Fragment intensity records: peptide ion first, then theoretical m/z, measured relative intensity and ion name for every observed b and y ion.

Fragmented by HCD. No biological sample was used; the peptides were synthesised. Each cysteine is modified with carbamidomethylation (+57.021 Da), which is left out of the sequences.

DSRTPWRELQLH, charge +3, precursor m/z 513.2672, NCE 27
156.077, 874 "y1"; 635.320, 375 "b10^2"; 691.862, 999 "b11^2"

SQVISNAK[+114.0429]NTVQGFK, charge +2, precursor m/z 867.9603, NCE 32
147.113, 80 "y1"; 216.098, 999 "b2"; 294.181, 30 "y2";
315.166, 689 "b3"; 351.203, 170 "y3"; 428.250, 40 "b4";
479.261, 140 "y4"; 553.801, 30 "y9^2"; 578.330, 80 "y5";
654.339, 20 "y11^2"; 679.377, 90 "y6"; 700.362, 40 "b7";
710.881, 30 "y12^2"; 793.420, 180 "y7"; 1035.558, 140 "y8";
1106.595, 110 "y9"; 1220.638, 120 "y10"; 1307.670, 390 "y11";
1420.754, 130 "y12"; 1519.823, 40 "y13"

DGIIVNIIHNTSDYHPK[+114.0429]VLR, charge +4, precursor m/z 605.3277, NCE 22
173.056, 10 "b2"; 286.140, 180 "b3"; 399.224, 50 "b4";
498.292, 10 "b5"; 513.796, 40 "y7^2"; 565.297, 20 "y13^3";
602.992, 10 "y14^3"; 641.006, 140 "y15^3"; 674.029, 460 "y16^3";
711.724, 999 "y17^3"; 722.371, 10 "y11^2"; 726.462, 10 "y5";
749.418, 30 "y18^3"; 790.900, 20 "y12^2"; 847.442, 10 "y13^2"

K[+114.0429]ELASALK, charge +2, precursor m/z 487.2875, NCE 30
147.113, 559 "y1"; 260.197, 210 "y2"; 331.234, 110 "y3";
372.188, 180 "b2"; 418.266, 250 "y4"; 485.272, 150 "b3";
489.303, 410 "y5"; 556.309, 70 "b4"; 602.387, 999 "y6";
643.341, 60 "b5"; 714.378, 230 "b6"; 731.430, 509 "y7";
827.462, 130 "b7"

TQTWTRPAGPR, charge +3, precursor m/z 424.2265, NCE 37
175.119, 280 "y1"; 230.114, 270 "b2"; 249.145, 80 "y5^2";
272.172, 50 "y2"; 327.196, 100 "y6^2"; 329.193, 110 "y3";
331.161, 20 "b3"; 377.720, 500 "y7^2"; 400.230, 100 "y4";
470.759, 480 "y8^2"; 497.283, 999 "y5"; 521.283, 909 "y9^2";
585.312, 130 "y10^2"

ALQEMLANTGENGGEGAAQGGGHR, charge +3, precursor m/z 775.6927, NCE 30
175.119, 190 "y1"; 185.128, 300 "b2"; 312.178, 40 "y2";
313.187, 360 "b3"; 341.673, 40 "y7^2"; 369.199, 50 "y3";
405.702, 100 "y9^2"; 426.221, 110 "y4"; 442.230, 310 "b4";
483.242, 559 "y5"; 527.245, 30 "y12^2"; 573.270, 230 "b5";
584.266, 220 "y13^2"; 611.301, 390 "y6"; 677.298, 340 "y15^2";
682.338, 519 "y7"; 686.354, 100 "b6"; 727.822, 350 "y16^2";
753.375, 190 "y8"; 784.843, 599 "y17^2"; 810.397, 639 "y9";
820.362, 999 "y18^2"; 876.904, 839 "y19^2"; 939.439, 140 "y10";
942.424, 529 "y20^2"; 996.461, 230 "y11"; 1006.946, 470 "y21^2";
1053.482, 450 "y12"; 1070.975, 100 "y22^2"; 1167.525, 390 "y13";
1296.568, 100 "y14"; 1353.589, 170 "y15"; 1454.637, 50 "y16";
1568.680, 40 "y17"